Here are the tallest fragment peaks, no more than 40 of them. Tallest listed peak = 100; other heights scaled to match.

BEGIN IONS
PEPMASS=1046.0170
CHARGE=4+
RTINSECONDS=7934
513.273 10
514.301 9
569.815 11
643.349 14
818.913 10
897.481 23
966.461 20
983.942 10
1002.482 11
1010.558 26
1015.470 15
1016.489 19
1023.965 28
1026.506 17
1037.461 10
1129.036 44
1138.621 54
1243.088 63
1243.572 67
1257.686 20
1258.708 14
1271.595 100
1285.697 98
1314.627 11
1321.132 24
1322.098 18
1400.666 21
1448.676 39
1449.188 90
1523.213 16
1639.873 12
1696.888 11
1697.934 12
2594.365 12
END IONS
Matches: {"LQELREQLQFPGTVGPMPEIMSATGRPAESYTEAYGAR": "uncertain, 60%"}
Measured neutral mass: 4180.039 Da
Peak annotations: b9 2+ = 569.82, b10 2+ = 643.35, b7 = 897.48, b8 = 1010.56, y21 2+ = 1129.04, b9 = 1138.62, y23 2+ = 1243.09, y24 2+ = 1271.60, b10 = 1285.70, y25 2+ = 1321.13, y28 2+ = 1448.68, y28 2+ 13C = 1449.19, b14 = 1639.87, b15 = 1696.89

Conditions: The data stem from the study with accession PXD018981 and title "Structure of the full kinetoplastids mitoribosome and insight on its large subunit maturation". Species listed for the study: Leishmania tarentolae and Trypanosoma cruzi cruzi. Digestion: trypsin. Recorded on Q Exactive.